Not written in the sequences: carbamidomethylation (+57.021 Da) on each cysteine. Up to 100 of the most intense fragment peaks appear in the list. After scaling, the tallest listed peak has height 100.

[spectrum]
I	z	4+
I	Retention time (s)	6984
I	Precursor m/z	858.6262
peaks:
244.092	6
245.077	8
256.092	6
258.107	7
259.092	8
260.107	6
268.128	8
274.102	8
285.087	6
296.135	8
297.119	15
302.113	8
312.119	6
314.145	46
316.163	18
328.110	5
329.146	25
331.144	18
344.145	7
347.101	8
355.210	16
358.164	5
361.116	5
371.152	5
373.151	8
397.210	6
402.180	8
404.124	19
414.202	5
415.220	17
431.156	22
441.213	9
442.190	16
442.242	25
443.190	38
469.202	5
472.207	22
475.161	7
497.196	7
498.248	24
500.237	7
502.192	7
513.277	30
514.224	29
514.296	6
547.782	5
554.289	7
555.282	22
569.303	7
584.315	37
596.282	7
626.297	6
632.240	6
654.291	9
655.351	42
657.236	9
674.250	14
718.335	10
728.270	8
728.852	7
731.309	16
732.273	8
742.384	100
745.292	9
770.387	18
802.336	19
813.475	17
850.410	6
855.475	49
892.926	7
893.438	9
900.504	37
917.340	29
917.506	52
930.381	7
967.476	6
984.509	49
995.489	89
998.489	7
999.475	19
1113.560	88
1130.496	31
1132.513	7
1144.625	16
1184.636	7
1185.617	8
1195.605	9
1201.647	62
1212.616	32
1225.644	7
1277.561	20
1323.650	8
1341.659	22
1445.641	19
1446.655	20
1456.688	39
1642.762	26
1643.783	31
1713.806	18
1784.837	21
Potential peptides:
1) NAQEACAGDPTSGECVAAWDEVEELSAAASHAK (confident, 99%)
Formula: C140H215N41O56S2
Monoisotopic mass: 3430.4678 Da
Explained intensity: 58%
Precursor neutral mass: 3430.476 Da
Order taken from the database: N1-Q3, G8-D9, P10-V16, H31-K33
Identified fragments: 244.092 AGD internal, 245.077 DE internal, 256.092 SGE-18 internal, 258.107 QE internal, 259.092 EE internal, 260.107 CV internal, 274.102 SGE internal, 296.135 b3-18, 297.119 b3-17, 302.113 WD internal, 314.145 b3, 329.146 AQE internal, 331.144 CVA internal, 344.145 DEV internal, 347.101 GEC internal, 355.210 y3, 361.116 EAC internal, 371.152 GDPT internal, 373.151 AWD internal, 402.180 CVAA internal, 404.124 CAGD internal, 431.156 WDE internal, 442.242 y4, 443.190 b4, 472.207 PTSGE internal, 497.196 b5-17, 502.192 AWDE internal, 513.277 y5, 514.224 b5, 584.315 y6, 655.351 y7, 657.236 b6-17, 674.250 b6, 728.270 b7-17, 728.852 y14(2+), 742.384 y8, 745.292 b7, 855.475 y9, 892.926 y17(2+), 917.340 b9, 967.476 y10-17, 984.509 y10, 1113.560 y11, 1195.605 y12-17, 1212.616 y12, 1323.650 y13-18, 1341.659 y13, 1456.688 y14, 1642.762 y15, 1713.806 y16, 1784.837 y17
Looks chimeric with: FDGITHVGGDMFVSIPSADAIYMK, charge 3, m/z 857.75; its peaks: 441.213 y3, 770.387 b7, 995.489 y9, 1130.496 b11, 1277.561 b12

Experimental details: This one is from Glycine max. The protein sample was treated with trypsin for digestion. The instrument in this experiment was Q Exactive HF.